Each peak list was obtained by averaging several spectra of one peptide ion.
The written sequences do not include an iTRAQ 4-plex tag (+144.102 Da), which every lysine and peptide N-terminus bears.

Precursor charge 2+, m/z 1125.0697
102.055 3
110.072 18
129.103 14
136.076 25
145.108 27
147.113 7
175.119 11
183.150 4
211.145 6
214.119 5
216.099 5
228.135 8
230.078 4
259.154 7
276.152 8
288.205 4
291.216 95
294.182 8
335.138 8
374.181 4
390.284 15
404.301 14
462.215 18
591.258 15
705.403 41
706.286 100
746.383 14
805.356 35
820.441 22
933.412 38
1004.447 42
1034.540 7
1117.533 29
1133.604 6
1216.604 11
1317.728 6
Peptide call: MGEEDVQALVVDNGSGNVK
Confidence: 95%
Elemental formula: C88[13C]6H157N25[15N]2O34S
Intensity explained: 72%
From protein: Actin-1 (ACT1, Q8I4X0)
Residues: 1-19
Order not shown by the fragments: G2-E3, V11-N13, G14-N17
Fragment assignments: 291.216 y1, 390.284 y2, 705.403 y6, 276.152 b1, 462.215 b3, 591.258 b4, 706.286 b5, 805.356 b6, 933.412 b7, 1004.447 b8, 1117.533 b9, 1216.604 b10, 214.119 int(NV), 228.135 int(VQ), 230.078 int(DN), 102.055 imm. E, 145.108 intact tag

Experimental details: The biological material was derived from Plasmodium falciparum. The peptide ions were fragmented by HCD.